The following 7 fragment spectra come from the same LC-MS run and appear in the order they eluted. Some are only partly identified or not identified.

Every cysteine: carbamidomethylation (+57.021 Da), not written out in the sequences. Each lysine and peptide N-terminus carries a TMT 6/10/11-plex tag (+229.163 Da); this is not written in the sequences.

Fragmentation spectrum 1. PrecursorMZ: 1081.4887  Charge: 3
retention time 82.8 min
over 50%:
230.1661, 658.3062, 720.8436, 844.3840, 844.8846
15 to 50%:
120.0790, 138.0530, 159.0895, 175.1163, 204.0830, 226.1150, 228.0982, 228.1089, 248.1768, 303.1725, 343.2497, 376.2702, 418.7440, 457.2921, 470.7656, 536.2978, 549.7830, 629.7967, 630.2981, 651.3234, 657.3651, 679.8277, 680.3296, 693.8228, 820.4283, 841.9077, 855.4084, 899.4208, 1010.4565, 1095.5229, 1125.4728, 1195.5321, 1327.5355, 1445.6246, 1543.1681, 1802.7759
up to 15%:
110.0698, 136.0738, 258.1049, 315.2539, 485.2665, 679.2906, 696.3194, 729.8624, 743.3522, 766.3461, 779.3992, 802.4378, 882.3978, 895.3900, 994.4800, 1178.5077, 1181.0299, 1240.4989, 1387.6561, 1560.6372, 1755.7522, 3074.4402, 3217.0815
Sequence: LNWDD(-h2o)RTVNDLEDSYGQQWTYEQR
Reliability: uncertain, 45%
Other contenders: LNWD(-h2o)DRTVNDLEDSYGQQWTYEQR (uncertain, 45%)
Source protein: Sodium/potassium-transporting ATPase subunit alpha-3 (Atp1a3, Q6PIC6) | Protein positions: 878-901
Annotated peaks for the first candidate: Imm-Y at 136.0738, Imm-W at 159.0895, y1 at 175.1163, tag ion at 230.1661, y2 at 303.1725, a1 at 315.2539, b1 at 343.2497, b2 at 457.2921, y5-NH3 at 679.2906, y5 at 696.3194, b10^2 at 720.8436, b12^2 at 841.9077, b5 at 855.4084, y6 at 882.3978, b13^2 at 899.4208, b6-NH3 at 994.4800, y7 at 1010.4565, b7-NH3 at 1095.5229, y9-NH3 at 1178.5077, b18^2 at 1181.0299, y9 at 1195.5321, y11 at 1445.6246, y12 at 1560.6372, y14 at 1802.7759

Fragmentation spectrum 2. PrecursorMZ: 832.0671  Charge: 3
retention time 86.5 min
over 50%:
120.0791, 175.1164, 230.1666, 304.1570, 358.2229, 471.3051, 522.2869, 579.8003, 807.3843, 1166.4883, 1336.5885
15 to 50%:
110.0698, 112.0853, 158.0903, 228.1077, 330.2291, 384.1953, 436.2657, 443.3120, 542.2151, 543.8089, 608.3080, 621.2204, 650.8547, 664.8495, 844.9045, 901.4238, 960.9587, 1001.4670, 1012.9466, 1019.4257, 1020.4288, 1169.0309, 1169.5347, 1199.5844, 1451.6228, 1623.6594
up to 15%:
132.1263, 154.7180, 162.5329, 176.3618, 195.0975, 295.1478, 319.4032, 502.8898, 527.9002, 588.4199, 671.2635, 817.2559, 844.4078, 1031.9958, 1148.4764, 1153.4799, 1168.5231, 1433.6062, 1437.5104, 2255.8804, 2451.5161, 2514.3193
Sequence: QLPFRGDDGIFD(-h2o)DNFIEER
Reliability: uncertain, 45%
Other contenders: QLPFRGDDGIFDD(-h2o)NFIEER (uncertain, 45%)
Source protein: Sorting nexin 3 (Snx3, D3Z6Z0) | Protein positions: 78-96
Annotated peaks for the first candidate: Imm-R-NH3 at 112.0853, Imm-F at 120.0791, y1-NH3 at 158.0903, y1 at 175.1164, tag ion at 230.1666, y2 at 304.1570, a1 at 330.2291, b1 at 358.2229, b5^2 at 436.2657, a2 at 443.3120, b2 at 471.3051, b7^2 at 522.2869, b8^2 at 579.8003, b9^2 at 608.3080, b10^2 at 664.8495, y6 at 807.3843, b13^2 at 844.4078, b14^2 at 901.4238, y8 at 1019.4257, y8 13C at 1020.4288, y9-H2O at 1148.4764, y9 at 1166.4883, y11 at 1336.5885, y12-H2O at 1433.6062, y12 at 1451.6228, y14 at 1623.6594

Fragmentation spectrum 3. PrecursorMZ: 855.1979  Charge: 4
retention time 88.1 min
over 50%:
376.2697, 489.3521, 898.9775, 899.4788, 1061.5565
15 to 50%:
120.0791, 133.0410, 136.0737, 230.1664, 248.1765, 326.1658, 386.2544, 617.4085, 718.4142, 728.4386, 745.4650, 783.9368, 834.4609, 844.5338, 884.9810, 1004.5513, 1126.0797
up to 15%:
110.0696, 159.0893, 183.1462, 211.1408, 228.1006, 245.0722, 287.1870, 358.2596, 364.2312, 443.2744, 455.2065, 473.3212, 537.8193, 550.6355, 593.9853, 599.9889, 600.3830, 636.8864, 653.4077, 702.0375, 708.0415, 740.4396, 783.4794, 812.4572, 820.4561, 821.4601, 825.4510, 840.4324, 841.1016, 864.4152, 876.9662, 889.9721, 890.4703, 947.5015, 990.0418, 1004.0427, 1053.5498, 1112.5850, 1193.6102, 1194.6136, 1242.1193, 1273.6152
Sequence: KRGFE(-h2o)VVYM(ox)TEPIDEYCVQQLK
Reliability: favoured, 70%
Other contenders: KRGFEVVYM(ox)T(-h2o)EPIDEYCVQQLK (outside chance, 10%); another sequence or form (outside chance, 20%)
Annotated peaks for the first candidate: Imm-F at 120.0791, Imm-C(cam) at 133.0410, Imm-Y at 136.0737, int(PI-CO) at 183.1462, int(PI) at 211.1408, tag ion at 230.1664, int(DE) at 245.0722, int(PID) at 326.1658, y1-H2O at 358.2596, y1 at 376.2697, int(EPID) at 455.2065, y2 at 489.3521, y3-NH3 at 600.3830, y3 at 617.4085, b14^3 at 708.0415, y4-NH3 at 728.4386, y4 at 745.4650, b9^2 at 783.9368, b10-H2O^2 at 825.4510, b10^2 at 834.4609, y5 at 844.5338, b11-H2O^2 at 889.9721, b11-NH3^2 at 890.4703, b11^2 at 898.9775, b11^2 13C at 899.4788, b12^2 at 947.5015, b13^2 at 1004.0427, y6 at 1004.5513, b14^2 at 1061.5565, b15^2 at 1126.0797

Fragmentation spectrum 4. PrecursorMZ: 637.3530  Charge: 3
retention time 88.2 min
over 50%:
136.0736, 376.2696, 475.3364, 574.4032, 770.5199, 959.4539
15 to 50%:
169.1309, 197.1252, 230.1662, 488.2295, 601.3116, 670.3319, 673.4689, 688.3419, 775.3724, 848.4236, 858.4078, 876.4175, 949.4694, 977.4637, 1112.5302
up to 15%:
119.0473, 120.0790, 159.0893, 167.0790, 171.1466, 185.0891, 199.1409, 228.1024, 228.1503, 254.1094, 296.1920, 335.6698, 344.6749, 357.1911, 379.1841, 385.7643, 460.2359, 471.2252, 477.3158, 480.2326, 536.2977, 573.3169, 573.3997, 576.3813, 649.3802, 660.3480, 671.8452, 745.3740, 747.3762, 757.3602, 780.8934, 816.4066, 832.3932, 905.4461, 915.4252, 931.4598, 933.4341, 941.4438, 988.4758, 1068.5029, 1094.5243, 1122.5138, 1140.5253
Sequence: E(-h2o)M(ox)LSSTTYPVVVK
Reliability: probable, 90%
PTMs: dehydration on E1 and oxidation on M2 | Chemical formula: C81[13C]8H146N16[15N]2O25S | Calculated mass: 1909.0636 Da | Source protein: Synapsin-1 (Syn1, O88935) | Protein positions: 257-269
Annotated peaks: Imm-Y at 136.0736, int(PV-CO) at 169.1309, int(VV-CO) at 171.1466, int(PV) at 197.1252, int(VV) at 199.1409, tag ion at 230.1662, int(PVV) at 296.1920, y1 at 376.2696, y5^2 at 385.7643, a2 at 460.2359, y2 at 475.3364, b2 at 488.2295, a3 at 573.3169, y3 at 574.4032, b3 at 601.3116, a4 at 660.3480, b4-H2O at 670.3319, y4 at 673.4689, b4 at 688.3419, a5 at 747.3762, b5-H2O at 757.3602, y5 at 770.5199, b5 at 775.3724, a6 at 848.4236, b6-H2O at 858.4078, b6 at 876.4175, a7 at 949.4694, b7-H2O at 959.4539, b7 at 977.4637, a8 at 1112.5302, b8-H2O at 1122.5138, b8 at 1140.5253

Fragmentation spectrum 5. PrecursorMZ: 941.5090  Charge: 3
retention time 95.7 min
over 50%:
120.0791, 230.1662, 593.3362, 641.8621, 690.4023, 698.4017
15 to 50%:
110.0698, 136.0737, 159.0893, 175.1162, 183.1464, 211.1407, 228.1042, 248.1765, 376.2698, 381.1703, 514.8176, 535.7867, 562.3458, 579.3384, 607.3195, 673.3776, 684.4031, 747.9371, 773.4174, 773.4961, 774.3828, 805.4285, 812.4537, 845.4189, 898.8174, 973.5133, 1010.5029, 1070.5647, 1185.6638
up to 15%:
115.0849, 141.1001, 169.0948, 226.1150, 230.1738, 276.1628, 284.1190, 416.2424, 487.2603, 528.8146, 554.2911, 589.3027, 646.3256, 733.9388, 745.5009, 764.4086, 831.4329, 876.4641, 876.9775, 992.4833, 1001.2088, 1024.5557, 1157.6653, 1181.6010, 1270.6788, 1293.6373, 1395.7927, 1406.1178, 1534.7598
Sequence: WKPWEPLVEEPPAN(deam)QWK
Reliability: secure, 99%
PTMs: deamidation on N14 | Chemical formula: C127[13C]12H203N26[15N]3O33 | Calculated mass: 2821.5412 Da | Source protein: NADH dehydrogenase [ubiquinone] 1 alpha subcomplex subunit 5 (Ndufa5, Q9CPP6) | Protein positions: 97-113
Annotated peaks: int(PA-CO) at 141.1001, Imm-W at 159.0893, int(PA) at 169.0948, int(PL-CO) at 183.1464, int(PL) at 211.1407, tag ion at 230.1662, int(PAN(deam)) at 284.1190, y1 at 376.2698, int(PPAN(deam)) at 381.1703, b1 at 416.2424, y6^2 at 487.2603, b4^2 at 528.8146, y7^2 at 535.7867, y2 at 562.3458, b5^2 at 593.3362, b6^2 at 641.8621, y3-NH3 at 673.3776, y3 at 690.4023, b7^2 at 698.4017, a2 at 745.5009, b8^2 at 747.9371, b2 at 773.4961, y4 at 805.4285, b9^2 at 812.4537, y5 at 876.4641, b10^2 at 876.9775, y6 at 973.5133, y7 at 1070.5647, a5 at 1157.6653, y8-H2O at 1181.6010, b5 at 1185.6638, b7 at 1395.7927

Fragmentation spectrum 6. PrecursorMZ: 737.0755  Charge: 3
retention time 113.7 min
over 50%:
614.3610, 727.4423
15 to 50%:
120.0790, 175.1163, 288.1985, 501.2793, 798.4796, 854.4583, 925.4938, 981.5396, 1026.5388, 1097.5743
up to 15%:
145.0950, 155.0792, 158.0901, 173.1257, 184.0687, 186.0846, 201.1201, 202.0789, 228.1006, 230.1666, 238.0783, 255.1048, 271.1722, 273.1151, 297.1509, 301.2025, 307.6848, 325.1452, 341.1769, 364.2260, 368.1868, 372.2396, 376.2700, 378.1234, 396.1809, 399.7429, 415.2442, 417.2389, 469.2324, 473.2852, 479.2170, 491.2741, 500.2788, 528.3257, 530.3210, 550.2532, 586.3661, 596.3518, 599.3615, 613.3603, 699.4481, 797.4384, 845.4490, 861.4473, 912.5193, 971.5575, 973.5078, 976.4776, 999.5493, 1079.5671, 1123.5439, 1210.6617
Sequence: AAELIANSLATAGD(-h2o)GLIELR
Reliability: probable, 85%
Other contenders: another sequence or form (outside chance, 15%)
PTMs: dehydration on D14 | Chemical formula: C94[13C]4H166N25[15N]O31 | Calculated mass: 2208.2317 Da
Annotated peaks: y1-NH3 at 158.0901, int(SL-CO) at 173.1257, y1 at 175.1163, int(NS-H2O) at 184.0687, int(AN) at 186.0846, int(SL) at 201.1201, int(NS) at 202.0789, tag ion at 230.1666, int(ANS-H2O) at 255.1048, y2-NH3 at 271.1722, int(ANS) at 273.1151, y2 at 288.1985, b1 at 301.2025, int(GD(-h2o)GL) at 325.1452, b2 at 372.2396, y3 at 417.2389, a3 at 473.2852, b3 at 501.2793, y4 at 530.3210, a4 at 586.3661, b4-H2O at 596.3518, b4 at 614.3610, a5 at 699.4481, b5 at 727.4423, y7 at 797.4384, b6 at 798.4796, y8 at 854.4583, b7 at 912.5193, y9 at 925.4938, a8 at 971.5575, b8-H2O at 981.5396, b8 at 999.5493, y10 at 1026.5388, y11-H2O at 1079.5671, y11 at 1097.5743, y12 at 1210.6617

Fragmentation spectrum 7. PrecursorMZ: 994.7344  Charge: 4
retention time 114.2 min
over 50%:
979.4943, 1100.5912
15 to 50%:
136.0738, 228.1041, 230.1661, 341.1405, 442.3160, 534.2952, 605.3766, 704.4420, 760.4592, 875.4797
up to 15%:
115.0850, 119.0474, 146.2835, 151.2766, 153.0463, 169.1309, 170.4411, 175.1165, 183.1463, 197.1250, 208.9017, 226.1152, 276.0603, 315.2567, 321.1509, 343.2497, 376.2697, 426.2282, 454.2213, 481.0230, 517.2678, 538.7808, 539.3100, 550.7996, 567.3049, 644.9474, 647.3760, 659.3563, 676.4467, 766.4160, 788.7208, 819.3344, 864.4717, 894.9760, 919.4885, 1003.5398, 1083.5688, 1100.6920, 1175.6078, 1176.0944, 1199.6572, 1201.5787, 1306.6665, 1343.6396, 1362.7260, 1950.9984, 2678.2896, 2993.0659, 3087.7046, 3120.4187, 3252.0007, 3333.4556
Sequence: LVYVCDPVMGDKWN(deam)GEGSM(ox)YVPQDLLPVYR
Reliability: probable, 85%
Other contenders: another sequence or form (outside chance, 15%)
PTMs: deamidation on N14 and oxidation on M19 | Chemical formula: C174[13C]8H277N39[15N]2O52S3 | Calculated mass: 3974.9663 Da | Source protein: Pyridoxal kinase (Pdxk, Q8K183) | Protein positions: 108-137
Annotated peaks: Imm-Y at 136.0738, int(PV-CO) at 169.1309, y1 at 175.1165, int(PV) at 197.1250, int(PQ) at 226.1152, tag ion at 230.1661, int(CD) at 276.0603, a1 at 315.2567, y2-NH3 at 321.1509, int(PQD) at 341.1405, b1 at 343.2497, b2 at 442.3160, int(PQDL) at 454.2213, y4-NH3 at 517.2678, y4 at 534.2952, y9^2 at 550.7996, int(PQDLL) at 567.3049, b3 at 605.3766, y5 at 647.3760, int(DKW) at 659.3563, a4 at 676.4467, b4 at 704.4420, y6 at 760.4592, b5 at 864.4717, y7 at 875.4797, b6 at 979.4943, y8 at 1003.5398, y9-NH3 at 1083.5688, y9 at 1100.5912, b8 at 1175.6078, y10 at 1199.6572, y11 at 1362.7260

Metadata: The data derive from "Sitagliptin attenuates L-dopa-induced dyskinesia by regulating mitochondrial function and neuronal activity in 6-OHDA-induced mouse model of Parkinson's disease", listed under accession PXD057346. Organism of origin: Mus musculus. Cleavage enzyme: trypsin. Fragment spectra were generated by HCD and measured on Orbitrap Exploris 240.